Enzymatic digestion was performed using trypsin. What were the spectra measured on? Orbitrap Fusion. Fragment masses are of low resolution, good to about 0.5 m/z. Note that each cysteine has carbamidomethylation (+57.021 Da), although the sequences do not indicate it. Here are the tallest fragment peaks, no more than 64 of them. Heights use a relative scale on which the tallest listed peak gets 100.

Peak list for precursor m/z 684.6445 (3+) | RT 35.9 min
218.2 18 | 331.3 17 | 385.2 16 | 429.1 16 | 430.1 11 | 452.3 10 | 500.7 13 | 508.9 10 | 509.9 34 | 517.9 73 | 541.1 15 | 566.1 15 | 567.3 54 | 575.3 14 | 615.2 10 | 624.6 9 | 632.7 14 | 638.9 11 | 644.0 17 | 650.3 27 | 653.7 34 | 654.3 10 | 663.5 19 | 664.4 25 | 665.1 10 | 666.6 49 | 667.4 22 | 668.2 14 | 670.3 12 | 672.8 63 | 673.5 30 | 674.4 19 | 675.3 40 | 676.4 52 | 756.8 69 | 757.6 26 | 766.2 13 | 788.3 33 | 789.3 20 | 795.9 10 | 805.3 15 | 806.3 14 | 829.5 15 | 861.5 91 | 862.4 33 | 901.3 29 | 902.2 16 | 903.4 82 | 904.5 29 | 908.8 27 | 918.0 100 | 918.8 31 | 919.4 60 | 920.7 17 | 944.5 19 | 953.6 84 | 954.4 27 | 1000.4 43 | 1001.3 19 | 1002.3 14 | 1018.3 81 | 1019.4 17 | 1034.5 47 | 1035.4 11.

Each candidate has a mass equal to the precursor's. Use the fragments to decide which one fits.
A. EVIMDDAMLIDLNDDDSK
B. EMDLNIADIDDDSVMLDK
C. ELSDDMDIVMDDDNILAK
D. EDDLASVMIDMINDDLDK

Answer: C
The b and y ions that match come to 5 for A, 1 for B, 13 for C and 2 for D.

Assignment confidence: 99%
Peak assignments:
918.0 → b16++
861.5 → b15++
953.6 → b17++
903.4 → y8
1018.3 → b9
517.9 → y9++
919.4 → b8
567.3 → y10++
1034.5 → y9
509.9 → b9++
788.3 → y7
673.5 → y6
901.3 → b8-H2O
904.5 → y8 isotope
789.3 → y7 isotope
944.5 → b17-H2O++
218.2 → y2
1019.4 → b9 isotope
331.3 → y3
902.2 → b8-H2O isotope
575.3 → b10++
632.7 → b11++
1035.4 → y9 isotope
452.3 → y8++